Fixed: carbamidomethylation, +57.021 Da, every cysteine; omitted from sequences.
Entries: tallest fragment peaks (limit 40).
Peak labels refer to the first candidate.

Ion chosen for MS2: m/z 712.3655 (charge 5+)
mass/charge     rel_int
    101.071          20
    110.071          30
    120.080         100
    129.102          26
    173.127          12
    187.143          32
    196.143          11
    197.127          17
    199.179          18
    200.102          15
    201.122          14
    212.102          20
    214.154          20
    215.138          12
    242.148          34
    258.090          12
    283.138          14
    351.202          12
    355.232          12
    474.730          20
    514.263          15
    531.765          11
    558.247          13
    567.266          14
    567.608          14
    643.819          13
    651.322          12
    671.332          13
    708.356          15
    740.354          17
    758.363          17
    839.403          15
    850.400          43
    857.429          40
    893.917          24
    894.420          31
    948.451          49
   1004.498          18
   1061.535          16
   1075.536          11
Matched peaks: 101.071 = Q immonium; 110.071 = H immonium; 120.080 = F immonium; 129.102 = y1-H2O; 173.127 = internal LS-CO; 187.143 = internal IT-CO; 197.127 = internal IT-H2O; 201.122 = internal LS; 214.154 = internal QI-CO; 215.138 = internal IT; 242.148 = internal QI; 258.090 = internal PC; 351.202 = y3; 474.730 = y8 2+; 514.263 = y4; 558.247 = b6; 567.266 = y14 3+; 651.322 = y5; 671.332 = b7; 740.354 = b8-H2O; 758.363 = b8; 850.400 = y14 2+; 857.429 = b9; 893.917 = y15 2+; 894.420 = y15 2+ 13C; 948.451 = y8; 1004.498 = b10; 1061.535 = y9; 1075.536 = b11
Sequences that fit:
1) KGGEGELSVFAKQITLLSPCLHMLPAEHYGFK: 0.90
Molecular formula: C162H253N41O45S2
Intensity explained: 81%
Bond coverage: 13 of 31
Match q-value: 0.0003
From protein: Lysine--tRNA ligase (DASC09_045030, A0AAV5QQV0)

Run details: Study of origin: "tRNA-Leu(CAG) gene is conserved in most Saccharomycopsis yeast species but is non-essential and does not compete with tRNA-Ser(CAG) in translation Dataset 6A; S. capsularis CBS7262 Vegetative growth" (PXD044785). The material is from Saccharomycopsis capsularis. Sample conditions: strain: CBS7262; material: cells; time: vegetative growth, 3 days; medium: YPD agar. The peptides come from proteins digested with trypsin. Fragment spectra were generated by HCD and measured on Q Exactive.